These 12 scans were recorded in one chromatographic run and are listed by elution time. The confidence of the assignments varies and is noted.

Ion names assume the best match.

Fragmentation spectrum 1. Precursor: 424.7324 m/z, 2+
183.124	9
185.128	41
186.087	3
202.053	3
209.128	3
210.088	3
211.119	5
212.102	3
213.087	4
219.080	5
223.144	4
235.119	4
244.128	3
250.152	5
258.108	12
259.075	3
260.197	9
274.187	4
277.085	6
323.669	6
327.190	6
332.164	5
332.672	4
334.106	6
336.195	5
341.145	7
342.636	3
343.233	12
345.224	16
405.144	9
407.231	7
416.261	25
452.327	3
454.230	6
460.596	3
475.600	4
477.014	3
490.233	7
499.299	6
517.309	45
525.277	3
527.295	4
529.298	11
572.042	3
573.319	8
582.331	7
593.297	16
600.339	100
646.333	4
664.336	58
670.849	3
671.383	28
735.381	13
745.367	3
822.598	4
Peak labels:
y2 274.19
y3 345.22
y4 416.26
y5 517.31
y6 2+ 332.67
y7 735.38
b2 185.13
b3 332.16
y5-H2O 499.30
y5-H2O 2+ 250.15
y6-H2O 646.33
y6-H2O 2+ 323.67
y7-CH4SO 671.38
internal-TAA 244.13
Candidate: LAM(+15.99)TAAVR
ID confidence: fairly confident
Lower-ranked matches: AIAGEM(+15.99)LK - doubtful
Elemental formula: C35H65N11O11S; Mass error: -9.8 ppm; Explained intensity: 35%

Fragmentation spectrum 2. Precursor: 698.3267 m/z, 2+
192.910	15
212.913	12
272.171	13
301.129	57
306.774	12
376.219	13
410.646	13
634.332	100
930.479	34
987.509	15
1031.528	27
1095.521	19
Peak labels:
y2 272.17
y9 1095.52
b2 301.13
y8-CH4SO 930.48
y9-CH4SO 1031.53
Candidate: YHTM(+15.99)QGYQVPR
ID confidence: tentative
Lower-ranked matches: nothing close

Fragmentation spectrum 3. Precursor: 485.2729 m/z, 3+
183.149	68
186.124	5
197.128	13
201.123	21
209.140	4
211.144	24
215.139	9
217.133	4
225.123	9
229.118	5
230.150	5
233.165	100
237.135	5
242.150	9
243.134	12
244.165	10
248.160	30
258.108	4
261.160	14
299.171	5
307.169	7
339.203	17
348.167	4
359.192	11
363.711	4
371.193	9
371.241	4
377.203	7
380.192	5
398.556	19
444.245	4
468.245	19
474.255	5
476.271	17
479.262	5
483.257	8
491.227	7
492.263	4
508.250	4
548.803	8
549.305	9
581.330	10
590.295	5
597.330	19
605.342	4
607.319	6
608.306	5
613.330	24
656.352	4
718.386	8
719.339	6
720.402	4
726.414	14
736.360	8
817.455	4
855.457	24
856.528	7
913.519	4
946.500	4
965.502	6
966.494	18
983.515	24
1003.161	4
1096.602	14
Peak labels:
y2 248.16
y3 377.20
y4 476.27
y5 613.33
y5 2+ 307.17
y6 726.41
y6 2+ 363.71
y7 855.46
y8 983.52
y8 2+ 492.26
y9 1096.60
y9 2+ 548.80
y10 2+ 597.33
y10 3+ 398.56
b2 261.16
y2-H2O 230.15
y3-H2O 359.19
y8-H2O 965.50
y8-NH3 966.49
y8-H2O 2+ 483.26
a2 233.17
internal-LP-CO 183.15
internal-VE-CO 201.12
internal-HV-CO 209.14
internal-LP 211.14
internal-EI-CO 215.14
internal-EI-H2O 225.12
internal-VE 229.12
internal-HV 237.14
internal-LQ 242.15
internal-EI 243.13
internal-QE 258.11
internal-PLQ 339.20
internal-LQE 371.19
internal-EIH 380.19
internal-PLQE 468.25
internal-EIHV 479.26
internal-QEIH 508.25
internal-PLQEI 581.33
internal-PLQEIH 718.39
y9 2+ isotope 549.31
Candidate: FLPLQEIHVETK
ID confidence: confident
Lower-ranked matches: nothing close
Elemental formula: C68H108N16O19; Mass error: -0.5 ppm; Explained intensity: 83%; Protein match: Methylthioribose-1-phosphate isomerase (mtnA, Q8KBH1)

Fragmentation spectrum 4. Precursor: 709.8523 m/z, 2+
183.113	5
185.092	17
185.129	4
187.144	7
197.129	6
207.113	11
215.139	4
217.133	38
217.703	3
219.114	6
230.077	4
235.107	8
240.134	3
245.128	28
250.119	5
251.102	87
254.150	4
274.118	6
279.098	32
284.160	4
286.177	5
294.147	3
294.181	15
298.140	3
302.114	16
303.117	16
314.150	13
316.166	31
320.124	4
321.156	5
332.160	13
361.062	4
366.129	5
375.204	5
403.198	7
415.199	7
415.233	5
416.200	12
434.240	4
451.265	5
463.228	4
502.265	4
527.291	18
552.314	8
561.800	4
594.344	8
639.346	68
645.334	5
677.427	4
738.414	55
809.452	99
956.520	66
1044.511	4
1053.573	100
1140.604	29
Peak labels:
y3 451.27
y4 552.31
y5 639.35
y6 738.41
y7 809.45
y8 956.52
y9 1053.57
y9 2+ 527.29
y10 1140.60
b2 279.10
b3 366.13
y2-NH3 321.16
y3-NH3 434.24
y10-H2O 2+ 561.80
a2 251.10
internal-SP 185.09
internal-TI-CO 187.14
internal-TI-H2O 197.13
internal-TI 215.14
internal-PF-CO 217.13
internal-FA 219.11
internal-PF 245.13
internal-SPF-H2O 314.15
internal-PFA 316.17
internal-SPF 332.16
internal-SPFA 403.20
internal-PFAV 415.23
internal-PFAVS 502.27
Candidate: DYSPFAVSTIYR
ID confidence: confident
Lower-ranked matches: nothing close
Elemental formula: C66H95N15O20; Mass error: +1.6 ppm; Explained intensity: 81%; Protein match: Penicillin-binding protein 2 (mrdA, Q8KEW6)

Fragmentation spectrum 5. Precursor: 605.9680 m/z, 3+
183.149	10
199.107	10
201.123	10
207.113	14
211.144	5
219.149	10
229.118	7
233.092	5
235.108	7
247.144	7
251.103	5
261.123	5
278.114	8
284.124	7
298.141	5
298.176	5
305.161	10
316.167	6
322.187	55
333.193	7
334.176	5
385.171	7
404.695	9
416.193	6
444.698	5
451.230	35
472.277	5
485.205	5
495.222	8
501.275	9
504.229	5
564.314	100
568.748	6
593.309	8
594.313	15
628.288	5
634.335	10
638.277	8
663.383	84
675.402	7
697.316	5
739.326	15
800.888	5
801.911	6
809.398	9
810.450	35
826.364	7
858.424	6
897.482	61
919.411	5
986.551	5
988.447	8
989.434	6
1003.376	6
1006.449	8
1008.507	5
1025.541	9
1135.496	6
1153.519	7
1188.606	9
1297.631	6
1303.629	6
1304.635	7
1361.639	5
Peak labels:
y2 322.19
y3 451.23
y4 564.31
y5 663.38
y6 810.45
y7 897.48
y8 1025.54
y9 1188.61
y10 1303.63
y13 2+ 809.40
b2 199.11
b4 385.17
b6 628.29
b8 919.41
b9 1006.45
b10 1153.52
y2-NH3 305.16
y8-NH3 1008.51
y13-NH3 2+ 800.89
b10-H2O 1135.50
b10-NH3 2+ 568.75
internal-SF-CO 207.11
internal-FV-CO 219.15
internal-SF 235.11
internal-FV 247.14
internal-PGE 284.12
internal-SFV-H2O 316.17
internal-SFV 334.18
y10 isotope 1304.64
Candidate: TPGEKDYQSFVLEFR
ID confidence: confident
Lower-ranked matches: nothing close
Elemental formula: C83H122N20O26; Mass error: -1.0 ppm; Explained intensity: 69%; Protein match: Oxidoreductase, short-chain dehydrogenase/reductase family (CT1774, Q8KBL2)

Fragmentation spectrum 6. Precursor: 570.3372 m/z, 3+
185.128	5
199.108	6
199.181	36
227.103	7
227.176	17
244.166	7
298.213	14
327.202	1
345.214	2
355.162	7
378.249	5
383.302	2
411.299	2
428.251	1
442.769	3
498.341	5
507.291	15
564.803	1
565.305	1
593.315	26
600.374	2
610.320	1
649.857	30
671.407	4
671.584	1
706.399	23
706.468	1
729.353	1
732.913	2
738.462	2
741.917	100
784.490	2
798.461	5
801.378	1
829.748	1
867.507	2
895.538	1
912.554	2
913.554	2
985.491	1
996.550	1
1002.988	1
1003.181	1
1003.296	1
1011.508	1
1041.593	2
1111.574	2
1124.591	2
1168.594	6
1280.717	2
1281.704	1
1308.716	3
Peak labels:
y4 498.34
y6 2+ 378.25
y7 2+ 442.77
y8 2+ 507.29
y9 2+ 564.80
y10 2+ 593.32
y11 2+ 649.86
y12 2+ 706.40
y13 2+ 741.92
y14 2+ 798.46
b2 227.18
b3 298.21
b4 411.30
b12 1308.72
y6-NH3 738.46
y7-NH3 867.51
y8-NH3 996.55
y9-NH3 1111.57
y10-NH3 1168.59
y13-H2O 2+ 732.91
a2 199.18
a4 383.30
a12 1280.72
internal-IA 185.13
y9 2+ isotope 565.31
Candidate: LIALIGDEETRPLIR
ID confidence: confident
Lower-ranked matches: nothing close
Elemental formula: C76H133N21O23; Mass error: +0.8 ppm; Explained intensity: 83%; Protein match: Uncharacterized protein (CT2046, Q8KAV5)

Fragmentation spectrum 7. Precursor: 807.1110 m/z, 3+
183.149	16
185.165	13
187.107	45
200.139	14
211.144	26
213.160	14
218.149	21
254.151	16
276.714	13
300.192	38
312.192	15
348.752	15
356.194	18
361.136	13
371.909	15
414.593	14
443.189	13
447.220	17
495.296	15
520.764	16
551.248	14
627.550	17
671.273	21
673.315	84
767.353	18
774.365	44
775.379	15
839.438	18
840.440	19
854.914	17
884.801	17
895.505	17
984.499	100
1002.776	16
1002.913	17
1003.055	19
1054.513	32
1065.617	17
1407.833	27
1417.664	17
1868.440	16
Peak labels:
y2 218.15
y5 447.22
y7 673.32
y8 774.37
y10 984.50
b2 187.11
b3 300.19
y2-H2O 200.14
internal-PIT 312.19
Candidate: SVLAPNLRTEQLLPITPEGGDAK
ID confidence: fairly confident
Lower-ranked matches: nothing close
Elemental formula: C106H179N29O35; Mass error: -0.3 ppm; Explained intensity: 41%; Protein match: ATP synthase gamma chain (atpG, Q8KAW9)

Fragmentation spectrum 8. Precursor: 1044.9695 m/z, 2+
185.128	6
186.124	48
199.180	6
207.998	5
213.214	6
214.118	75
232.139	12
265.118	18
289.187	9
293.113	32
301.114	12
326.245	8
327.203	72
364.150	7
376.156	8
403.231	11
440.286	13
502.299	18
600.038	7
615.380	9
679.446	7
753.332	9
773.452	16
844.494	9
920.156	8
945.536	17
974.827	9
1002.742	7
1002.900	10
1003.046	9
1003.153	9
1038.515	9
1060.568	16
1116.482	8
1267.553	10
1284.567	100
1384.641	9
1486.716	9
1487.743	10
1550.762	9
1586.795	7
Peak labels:
y2 232.14
y6 753.33
y9 1116.48
y11 1284.57
b2 293.11
y11-NH3 1267.55
a2 265.12
internal-ADN 301.11
internal-SEF 364.15
Candidate: YELADNVPASEFMNFEGR
ID confidence: fairly confident
Lower-ranked matches: nothing close
Elemental formula: C92H133N23O31S; Mass error: -0.7 ppm; Explained intensity: 31%; Protein match: Methionine--tRNA ligase (metG, P59077)

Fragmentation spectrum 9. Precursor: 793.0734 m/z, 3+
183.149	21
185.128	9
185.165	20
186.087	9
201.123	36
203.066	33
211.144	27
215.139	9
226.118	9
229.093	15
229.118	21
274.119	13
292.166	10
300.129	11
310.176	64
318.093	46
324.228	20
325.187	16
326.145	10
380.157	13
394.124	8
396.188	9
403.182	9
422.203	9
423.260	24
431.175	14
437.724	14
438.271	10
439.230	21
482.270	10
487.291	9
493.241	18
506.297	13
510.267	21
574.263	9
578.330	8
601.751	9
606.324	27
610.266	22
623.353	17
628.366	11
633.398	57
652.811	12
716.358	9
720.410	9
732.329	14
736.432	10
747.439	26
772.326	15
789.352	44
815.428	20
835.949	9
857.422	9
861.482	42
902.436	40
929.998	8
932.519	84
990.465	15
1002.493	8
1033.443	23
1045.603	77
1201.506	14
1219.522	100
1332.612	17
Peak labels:
y2 310.18
y3 423.26
y5 633.40
y6 747.44
y7 861.48
y8 932.52
y9 1045.60
b2 274.12
b5 574.26
b7 732.33
b8 789.35
b9 902.44
b12 1219.52
b12 2+ 610.27
b13 1332.61
y2-H2O 292.17
b8-NH3 772.33
b12-H2O 1201.51
b12-NH3 2+ 601.75
internal-PL-CO 183.15
internal-LA 185.13
internal-AN 186.09
internal-IS 201.12
internal-SD 203.07
internal-PL 211.14
internal-NN 229.09
internal-DI 229.12
internal-ANN 300.13
internal-SDD 318.09
internal-PLI 324.23
internal-NPL 325.19
internal-NNP 326.15
internal-ISDD 431.18
internal-NPLI 438.27
internal-NNPL 439.23
internal-PLIY 487.29
Candidate: WSDKGSAGISDDILANNPLIYK
ID confidence: confident
Lower-ranked matches: nothing close
Elemental formula: C106H165N27O35; Mass error: +0.9 ppm; Explained intensity: 74%; Protein match: DUF4136 domain-containing protein (CT1519, Q8KCA5)

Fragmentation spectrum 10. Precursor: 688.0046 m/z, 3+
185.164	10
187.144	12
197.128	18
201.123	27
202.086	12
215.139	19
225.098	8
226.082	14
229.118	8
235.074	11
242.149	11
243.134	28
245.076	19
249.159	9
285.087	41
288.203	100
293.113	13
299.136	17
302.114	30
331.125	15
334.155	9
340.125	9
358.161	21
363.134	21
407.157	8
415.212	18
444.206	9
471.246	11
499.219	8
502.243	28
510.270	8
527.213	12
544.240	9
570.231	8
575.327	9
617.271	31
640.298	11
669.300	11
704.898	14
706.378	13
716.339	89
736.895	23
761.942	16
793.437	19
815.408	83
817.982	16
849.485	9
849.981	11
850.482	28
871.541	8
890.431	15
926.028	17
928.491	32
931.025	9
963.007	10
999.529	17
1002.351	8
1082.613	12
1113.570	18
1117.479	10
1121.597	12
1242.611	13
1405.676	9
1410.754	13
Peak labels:
y3 415.21
y4 502.24
y5 617.27
y6 716.34
y7 815.41
y8 928.49
y9 999.53
y10 1113.57
y11 1242.61
y12 1405.68
b2 302.11
b4 544.24
b9-NH3 1117.48
internal-DSH 340.13
internal-DLE 358.16
internal-YEN 407.16
internal-DLEL 471.25
Candidate: WDLELYENALVVDSHMK
ID confidence: confident
Lower-ranked matches: nothing close
Elemental formula: C93H140N22O29S; Mass error: +2.1 ppm; Explained intensity: 37%; Protein match: Ferredoxin--NADP reductase (CT1512, Q8KCB2)

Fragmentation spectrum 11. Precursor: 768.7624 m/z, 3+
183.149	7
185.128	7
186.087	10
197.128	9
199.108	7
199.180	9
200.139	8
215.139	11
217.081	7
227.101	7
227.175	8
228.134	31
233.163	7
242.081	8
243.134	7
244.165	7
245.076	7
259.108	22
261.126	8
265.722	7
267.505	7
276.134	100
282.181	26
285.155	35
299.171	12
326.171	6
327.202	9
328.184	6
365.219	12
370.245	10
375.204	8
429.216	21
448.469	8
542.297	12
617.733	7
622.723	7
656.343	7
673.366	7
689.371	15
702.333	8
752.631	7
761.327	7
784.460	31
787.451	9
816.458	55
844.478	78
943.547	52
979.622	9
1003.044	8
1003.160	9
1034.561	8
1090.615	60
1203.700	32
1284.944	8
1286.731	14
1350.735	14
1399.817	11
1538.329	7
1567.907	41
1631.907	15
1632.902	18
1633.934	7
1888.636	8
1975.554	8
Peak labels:
y6 787.45
y7 844.48
y8 943.55
y9 1090.62
y10 1203.70
y11 1350.74
y14 1631.91
y14 2+ 816.46
b2 276.13
b3 375.20
b6 673.37
y11-CH4SO 1286.73
y12-CH4SO 1399.82
y14-CH4SO 1567.91
y14-CH4SO 2+ 784.46
b2-NH3 259.11
b6-NH3 656.34
internal-AL 185.13
internal-QG 186.09
internal-QV-CO 200.14
internal-QV 228.13
internal-LM(+15.99) 261.13
internal-IPA 282.18
internal-VQG 285.16
internal-QGI 299.17
internal-QLK 370.25
internal-PALM(+15.99) 429.22
internal-PALM(+15.99)L 542.30
internal-PALM(+15.99)LF 689.37
y14 isotope 1632.90
Candidate: FQVQGIPALM(+15.99)LFVGGQLKWR
ID confidence: fairly confident
Lower-ranked matches: nothing close
Elemental formula: C109H170N28O25S; Mass error: +1.8 ppm; Explained intensity: 75%; Protein match: Thioredoxin 1 (trx1, Q8KEA4)

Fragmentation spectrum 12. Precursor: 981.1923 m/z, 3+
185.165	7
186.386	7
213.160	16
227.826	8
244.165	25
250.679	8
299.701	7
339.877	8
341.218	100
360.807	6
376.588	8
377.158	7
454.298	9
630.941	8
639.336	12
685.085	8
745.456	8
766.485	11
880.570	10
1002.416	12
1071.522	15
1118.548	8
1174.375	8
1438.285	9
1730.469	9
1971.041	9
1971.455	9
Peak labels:
y2 244.17
y3 341.22
y4 454.30
y7 766.49
b2 213.16
b10 1071.52
b6-H2O 639.34
a2 185.17
Candidate: IVIDESIEGDISSFLDSEILVVNIPPK
ID confidence: tentative
Lower-ranked matches: nothing close

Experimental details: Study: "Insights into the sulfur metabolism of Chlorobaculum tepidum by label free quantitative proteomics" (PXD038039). Organism of origin: Chlorobaculum tepidum TLS. The proteins underwent trypsin digestion. MS2 fragmentation method: HCD.